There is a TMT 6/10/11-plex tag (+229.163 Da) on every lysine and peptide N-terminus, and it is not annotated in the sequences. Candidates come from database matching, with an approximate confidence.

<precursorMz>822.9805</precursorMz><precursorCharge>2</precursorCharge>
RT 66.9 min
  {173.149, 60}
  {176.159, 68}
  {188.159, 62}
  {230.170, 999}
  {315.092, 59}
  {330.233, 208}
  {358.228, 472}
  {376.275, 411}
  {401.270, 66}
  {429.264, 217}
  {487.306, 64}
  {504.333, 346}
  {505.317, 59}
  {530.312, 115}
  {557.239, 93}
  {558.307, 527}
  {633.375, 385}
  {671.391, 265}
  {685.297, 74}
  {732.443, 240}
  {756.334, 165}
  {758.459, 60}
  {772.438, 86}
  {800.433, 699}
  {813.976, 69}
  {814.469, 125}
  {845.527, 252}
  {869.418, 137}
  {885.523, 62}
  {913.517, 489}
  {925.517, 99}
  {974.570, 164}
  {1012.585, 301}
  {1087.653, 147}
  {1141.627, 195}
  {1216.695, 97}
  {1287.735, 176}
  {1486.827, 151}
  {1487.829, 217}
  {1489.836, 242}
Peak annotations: {"230.170": "whole tag", "330.233": "a(1)", "358.228": "b(1)", "376.275": "y(1)", "401.270": "a(2)", "429.264": "b(2)", "487.306": "y(2)-NH3", "504.333": "y(2)", "530.312": "a(3)", "558.307": "b(3)", "633.375": "y(3)", "671.391": "b(4)", "732.443": "y(4)", "772.438": "a(5)", "800.433": "b(5)", "813.976": "prec-H2O++", "814.469": "prec-NH3++", "845.527": "y(5)", "885.523": "a(6)", "913.517": "b(6)", "974.570": "y(6)", "1012.585": "b(7)", "1087.653": "y(7)", "1141.627": "b(8)", "1216.695": "y(8)", "1287.735": "y(9)"}
Likeliest peptide: QAELELVEQK 0.99
Precursor mass error: -2.1 ppm
Explained intensity: 82%
Cleavages seen: 9 of 9
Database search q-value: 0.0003
From protein: Presequence protease, mitochondrial (CG3107, Q9V9E3)
Location: 541-550
Organism: Drosophila melanogaster

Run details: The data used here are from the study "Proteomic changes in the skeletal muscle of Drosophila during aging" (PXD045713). The sample under study is from Drosophila melanogaster. Sample conditions: run type: fraction series; strain: w1118; material: thorax (skeletal muscle), male; mixed conditions: age 1 week and 8 weeks; fraction: 4. Protein digestion was performed with trypsin. The fragmentation method was HCD, and the measurements were made on Orbitrap Fusion.